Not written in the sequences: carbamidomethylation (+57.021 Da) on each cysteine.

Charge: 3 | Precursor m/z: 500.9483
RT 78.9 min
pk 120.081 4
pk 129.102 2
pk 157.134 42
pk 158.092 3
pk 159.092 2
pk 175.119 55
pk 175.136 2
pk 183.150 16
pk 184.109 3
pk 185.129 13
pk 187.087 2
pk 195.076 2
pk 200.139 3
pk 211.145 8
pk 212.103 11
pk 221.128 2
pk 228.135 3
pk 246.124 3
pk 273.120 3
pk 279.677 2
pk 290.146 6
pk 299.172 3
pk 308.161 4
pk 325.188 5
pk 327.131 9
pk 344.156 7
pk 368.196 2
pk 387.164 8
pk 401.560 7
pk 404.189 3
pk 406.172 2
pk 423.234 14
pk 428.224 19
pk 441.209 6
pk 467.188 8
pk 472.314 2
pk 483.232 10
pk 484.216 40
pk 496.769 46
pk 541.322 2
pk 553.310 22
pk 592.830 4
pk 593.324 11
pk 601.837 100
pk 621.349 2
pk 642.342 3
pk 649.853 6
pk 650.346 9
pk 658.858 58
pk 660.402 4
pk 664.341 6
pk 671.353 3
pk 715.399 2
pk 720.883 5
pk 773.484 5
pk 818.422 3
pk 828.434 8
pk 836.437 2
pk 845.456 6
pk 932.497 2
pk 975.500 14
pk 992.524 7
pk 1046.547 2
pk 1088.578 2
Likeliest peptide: ALNPLFGTENLRR
Assignment confidence: firm
Modified residues: none; Mass error: +1.5 ppm; Bonds covered: 8 of 12; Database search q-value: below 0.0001; Residues the ladder does not order: G7-E9, N10-R12
Ions assigned: {"y10++": 601.84, "y11++": 658.86, "y1": 175.12, "y8++": 496.77, "a2": 157.13, "y9++": 553.31, "internal PL-CO": 183.15, "y7++": 423.23, "y8-NH3": 975.50, "b2": 185.13, "y10-NH3++": 593.32, "internal NP": 212.10, "y11-NH3++": 650.35, "y7-NH3": 828.43, "internal PL": 211.15, "y10+++": 401.56, "y8": 992.52, "y11-H2O++": 649.85, "y7": 845.46, "internal LNP": 325.19, "y10-H2O++": 592.83, "immonium F": 120.08, "b3": 299.17, "internal LN": 228.14, "internal NP-CO": 184.11, "y1-NH3": 158.09, "internal LN-CO": 200.14, "y9-NH3": 1088.58, "y12++": 715.40, "y4-NH3": 541.32, "y4++": 279.68}

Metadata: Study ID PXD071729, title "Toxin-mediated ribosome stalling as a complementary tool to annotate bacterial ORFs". The origin of the sample is Mycobacterium tuberculosis H37Rv. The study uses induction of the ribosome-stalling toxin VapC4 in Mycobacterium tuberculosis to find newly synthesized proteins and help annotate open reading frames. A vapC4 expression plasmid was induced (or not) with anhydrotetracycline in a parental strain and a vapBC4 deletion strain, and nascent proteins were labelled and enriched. Proteins were proteolysed with trypsin. Which instrument? Orbitrap Eclipse.